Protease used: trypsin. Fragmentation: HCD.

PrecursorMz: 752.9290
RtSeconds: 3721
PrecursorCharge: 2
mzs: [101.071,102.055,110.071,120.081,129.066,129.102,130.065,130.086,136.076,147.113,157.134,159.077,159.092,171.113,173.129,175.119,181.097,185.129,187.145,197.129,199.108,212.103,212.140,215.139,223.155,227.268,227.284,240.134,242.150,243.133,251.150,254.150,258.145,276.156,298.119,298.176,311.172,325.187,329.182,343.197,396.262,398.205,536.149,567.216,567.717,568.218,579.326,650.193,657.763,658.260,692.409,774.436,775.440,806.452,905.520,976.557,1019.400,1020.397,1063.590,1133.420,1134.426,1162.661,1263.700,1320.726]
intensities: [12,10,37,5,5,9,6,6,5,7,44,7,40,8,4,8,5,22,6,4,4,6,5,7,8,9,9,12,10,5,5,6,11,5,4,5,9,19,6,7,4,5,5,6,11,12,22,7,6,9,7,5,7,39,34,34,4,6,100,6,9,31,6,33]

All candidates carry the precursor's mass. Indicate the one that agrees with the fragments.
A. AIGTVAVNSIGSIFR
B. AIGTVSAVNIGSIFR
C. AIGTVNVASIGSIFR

B

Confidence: 0.99
Fragment matches:
ion	m/z
y1	175.12
y5	579.33
y6	692.41
y7	806.45
y8	905.52
y9	976.56
y10	1063.59
y11	1162.66
y12	1263.70
y13	1320.73
b2	185.13
b3	242.15
b4	343.20
b4-H2O	325.19
a2	157.13
GT internal	159.08
IG internal	171.11
GTV-H2O internal	240.13
GTV internal	258.15
imm F	120.08